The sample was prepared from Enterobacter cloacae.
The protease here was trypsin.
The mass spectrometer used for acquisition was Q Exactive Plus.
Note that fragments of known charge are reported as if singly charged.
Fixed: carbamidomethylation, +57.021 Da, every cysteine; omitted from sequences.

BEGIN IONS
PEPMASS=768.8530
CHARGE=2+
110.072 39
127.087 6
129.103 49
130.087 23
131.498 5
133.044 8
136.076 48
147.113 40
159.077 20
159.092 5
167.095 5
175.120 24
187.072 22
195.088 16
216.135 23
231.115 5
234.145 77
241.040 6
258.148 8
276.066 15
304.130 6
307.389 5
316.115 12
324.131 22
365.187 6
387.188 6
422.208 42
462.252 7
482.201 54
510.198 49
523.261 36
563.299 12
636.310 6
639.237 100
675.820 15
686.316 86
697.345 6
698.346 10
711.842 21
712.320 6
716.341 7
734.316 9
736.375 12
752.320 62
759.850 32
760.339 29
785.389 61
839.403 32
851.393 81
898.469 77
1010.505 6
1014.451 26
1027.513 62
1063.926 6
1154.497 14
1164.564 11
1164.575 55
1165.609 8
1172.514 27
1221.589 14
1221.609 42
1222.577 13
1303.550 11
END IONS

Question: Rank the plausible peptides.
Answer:
- DAEGHELVYTGMSK - 99%

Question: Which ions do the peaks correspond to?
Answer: 147.113 is y1, 234.145 is y2, 365.187 is y3, 422.208 is y4, 523.261 is y5, 686.316 is y6, 785.389 is y7, 898.469 is y8, 1027.513 is y9, 1164.575 is y10, 1221.589 is y11, 675.820 is y12++, 187.072 is b2, 316.115 is b3, 510.198 is b5, 639.237 is b6, 752.320 is b7, 851.393 is b8, 1014.451 is b9, 1172.514 is b11, 1303.550 is b12, 129.103 is y1-H2O, 130.087 is y1-NH3, 216.135 is y2-H2O, 1010.505 is y9-NH3, 734.316 is b7-H2O, 1154.497 is b11-H2O, 159.077 is a2, 482.201 is a5, 759.850 is p-H2O++, 760.339 is p-NH3++, 167.095 is int. GH-CO, 195.088 is int. GH, 324.131 is int. EGH, 110.072 is Imm-H, 136.076 is Imm-Y

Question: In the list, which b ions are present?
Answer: b2, b3, b5, b6, b7, b8, b9, b11 and b12.

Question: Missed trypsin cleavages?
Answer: No site was missed.

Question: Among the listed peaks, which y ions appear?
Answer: y1, y2, y3, y4, y5, y6, y7, y8, y9, y10, y11 and y12.